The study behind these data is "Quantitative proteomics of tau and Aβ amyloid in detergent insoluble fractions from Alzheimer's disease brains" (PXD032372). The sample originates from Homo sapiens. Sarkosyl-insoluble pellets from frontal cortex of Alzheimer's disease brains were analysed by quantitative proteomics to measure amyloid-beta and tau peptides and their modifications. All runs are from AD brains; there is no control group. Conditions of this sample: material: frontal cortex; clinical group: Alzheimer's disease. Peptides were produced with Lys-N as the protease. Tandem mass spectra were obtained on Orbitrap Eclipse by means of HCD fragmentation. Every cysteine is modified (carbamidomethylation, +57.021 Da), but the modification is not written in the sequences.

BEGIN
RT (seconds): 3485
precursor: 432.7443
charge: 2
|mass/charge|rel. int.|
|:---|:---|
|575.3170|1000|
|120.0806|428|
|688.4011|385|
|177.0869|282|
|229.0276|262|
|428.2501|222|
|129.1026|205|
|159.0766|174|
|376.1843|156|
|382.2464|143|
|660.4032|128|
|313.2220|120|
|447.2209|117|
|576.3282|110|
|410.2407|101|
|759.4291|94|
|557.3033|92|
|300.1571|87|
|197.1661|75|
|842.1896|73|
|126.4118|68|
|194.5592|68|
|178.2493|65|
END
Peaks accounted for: y2 177.0869, b3 313.2220, b4 428.2501, b5 575.3170, b6 688.4011, b7 759.4291, y2-H2O 159.0766, b4-H2O 410.2407, b5-H2O 557.3033, a6 660.4032, internal-ALD 300.1571, internal-LDF 376.1843, internal-ALDF 447.2209, F immonium 120.0806
Leading candidate: KALDFIAS (confidence 99%)
PTMs: none; Error: -1.4 ppm; Backbone bonds with an ion: 5 of 7; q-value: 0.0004; Precursor neutral mass: 863.474 Da; Order not fixed by the main ion series: K1-L3